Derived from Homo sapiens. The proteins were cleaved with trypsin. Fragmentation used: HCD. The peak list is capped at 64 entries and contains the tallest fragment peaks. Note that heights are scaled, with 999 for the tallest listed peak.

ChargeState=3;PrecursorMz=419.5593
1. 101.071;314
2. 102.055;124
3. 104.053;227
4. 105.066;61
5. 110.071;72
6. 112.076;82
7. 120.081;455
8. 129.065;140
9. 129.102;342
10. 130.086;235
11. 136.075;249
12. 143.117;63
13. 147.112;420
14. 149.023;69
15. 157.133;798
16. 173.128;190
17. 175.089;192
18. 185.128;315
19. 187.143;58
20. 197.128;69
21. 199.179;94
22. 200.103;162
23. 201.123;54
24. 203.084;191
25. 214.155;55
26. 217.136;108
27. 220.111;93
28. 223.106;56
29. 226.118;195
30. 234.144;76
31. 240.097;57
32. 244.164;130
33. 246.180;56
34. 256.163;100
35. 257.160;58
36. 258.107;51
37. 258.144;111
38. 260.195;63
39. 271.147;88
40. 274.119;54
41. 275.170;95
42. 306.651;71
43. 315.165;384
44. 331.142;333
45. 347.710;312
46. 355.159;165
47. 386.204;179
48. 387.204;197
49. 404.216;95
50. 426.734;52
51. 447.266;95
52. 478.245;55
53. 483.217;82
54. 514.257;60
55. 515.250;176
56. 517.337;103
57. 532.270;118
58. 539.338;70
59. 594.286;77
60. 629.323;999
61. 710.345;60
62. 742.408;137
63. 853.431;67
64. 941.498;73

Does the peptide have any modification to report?
The answer is no.

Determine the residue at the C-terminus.
That is lysine (K).

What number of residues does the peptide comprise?
It has 11 residues.

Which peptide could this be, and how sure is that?
AIMAQLPQEQK - 99%

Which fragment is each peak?
| m/z | ion |
|---|---|
| 101.07 | imm. Q |
| 102.06 | imm. E |
| 104.05 | imm. M |
| 129.10 | y1-H2O |
| 130.09 | y1-NH3 |
| 147.11 | y1 |
| 157.13 | a2 |
| 175.09 | MA-CO internal |
| 185.13 | b2 |
| 200.10 | AQ internal |
| 203.08 | MA internal |
| 226.12 | PQ internal |
| 240.10 | QE-H2O internal |
| 257.16 | y2-H2O |
| 258.11 | QE internal |
| 258.14 | y2-NH3 |
| 275.17 | y2 |
| 306.65 | y5-NH3(2+) |
| 315.17 | y5(2+) |
| 331.14 | MAQ internal |
| 355.16 | PQE internal |
| 386.20 | y3-H2O |
| 387.20 | b4 |
| 404.22 | y3 |
| 426.73 | y7-H2O(2+) |
| 483.22 | PQEQ internal |
| 514.26 | y4-H2O |
| 532.27 | y4 |
| 629.32 | y5 |
| 742.41 | y6 |
| 853.43 | y7-NH3 |
| 941.50 | y8 |

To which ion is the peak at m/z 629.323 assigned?
The ion observed at m/z 629.323 is y5. It represents the last 5 residues (PQEQK), charge 1+.